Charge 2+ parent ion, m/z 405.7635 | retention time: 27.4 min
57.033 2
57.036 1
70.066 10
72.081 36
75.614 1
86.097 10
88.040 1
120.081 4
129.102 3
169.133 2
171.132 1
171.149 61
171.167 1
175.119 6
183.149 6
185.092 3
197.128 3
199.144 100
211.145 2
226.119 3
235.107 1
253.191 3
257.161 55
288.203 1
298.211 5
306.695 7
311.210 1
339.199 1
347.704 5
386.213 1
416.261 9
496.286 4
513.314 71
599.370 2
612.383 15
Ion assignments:
| m/z | ion |
|---|---|
| 175.119 | y1 +R |
| 288.203 | y2 +L |
| 416.261 | y4 +GA |
| 513.314 | y5 +P |
| 257.161 | y5^2 |
| 612.383 | y6 +V |
| 306.695 | y6^2 |
| 199.144 | b2 +VV |
| 298.211 | b3 +V |
| 496.286 | y5-17 |
| 171.149 | a2 |
| 169.133 | internal VP-28 |
| 197.128 | internal VP |
| 226.119 | internal PGA |
| 70.066 | P immonium |
| 72.081 | V immonium |
| 86.097 | L/I immonium |
Possible sequences:
1. VVVPGALR 99%
Modified residues: none
Calculated mass: 809.5123 Da
Precursor mass error: +0.2 ppm
Intensity explained: 91%
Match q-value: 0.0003
Protein match: Large ribosomal subunit protein uL13 (PSYICH_LOCUS9461, A0A9P0GGL5)
Residues: 120-127
Organism: Psylliodes chrysocephalus
Residues the ladder does not order: G5-A6

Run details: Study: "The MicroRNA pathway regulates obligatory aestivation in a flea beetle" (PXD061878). Sample organism: Psylliodes chrysocephalus. The sample: material: whole body, adult females (pool of 4). Enzyme: trypsin. How were the spectra acquired? On Q Exactive, using HCD.